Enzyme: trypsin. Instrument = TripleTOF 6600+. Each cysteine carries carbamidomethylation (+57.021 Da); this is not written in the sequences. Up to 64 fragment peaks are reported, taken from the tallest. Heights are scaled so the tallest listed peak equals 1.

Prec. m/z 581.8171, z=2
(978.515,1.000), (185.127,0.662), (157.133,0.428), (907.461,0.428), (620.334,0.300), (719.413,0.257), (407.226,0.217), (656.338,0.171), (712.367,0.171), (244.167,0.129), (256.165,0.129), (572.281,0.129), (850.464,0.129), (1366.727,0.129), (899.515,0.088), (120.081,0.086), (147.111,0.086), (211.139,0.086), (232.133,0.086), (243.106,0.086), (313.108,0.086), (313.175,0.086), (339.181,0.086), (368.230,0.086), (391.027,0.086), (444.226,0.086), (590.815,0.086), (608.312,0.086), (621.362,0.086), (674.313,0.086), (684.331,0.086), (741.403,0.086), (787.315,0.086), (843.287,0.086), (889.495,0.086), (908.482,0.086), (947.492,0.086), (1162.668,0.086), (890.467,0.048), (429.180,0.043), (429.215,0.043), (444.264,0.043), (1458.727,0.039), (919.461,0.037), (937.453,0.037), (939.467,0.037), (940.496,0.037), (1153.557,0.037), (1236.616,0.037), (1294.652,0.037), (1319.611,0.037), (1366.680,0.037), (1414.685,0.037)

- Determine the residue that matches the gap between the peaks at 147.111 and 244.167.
  The peaks are 97.056 apart, matching proline (P) with residue mass 97.053.

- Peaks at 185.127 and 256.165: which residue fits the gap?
  For a gap of 71.038, the match is alanine (A), with residue mass 71.037.

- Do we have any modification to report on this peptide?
  No modifications to list.

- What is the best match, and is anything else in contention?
  ALAGMVNVYPK
Est. probability: 99%

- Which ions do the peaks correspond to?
  978.515	y(9)
185.127	b(2)
157.133	a(2)
907.461	y(8)
620.334	y(5)
719.413	y(6)
407.226	y(3)
244.167	y(2)
256.165	b(3)
850.464	y(7)
147.111	y(1)
444.226	b(5)
919.461	b(9)

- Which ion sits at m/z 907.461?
  m/z 907.461 is y(8): the last 8 residues (GMVNVYPK), charge 1+.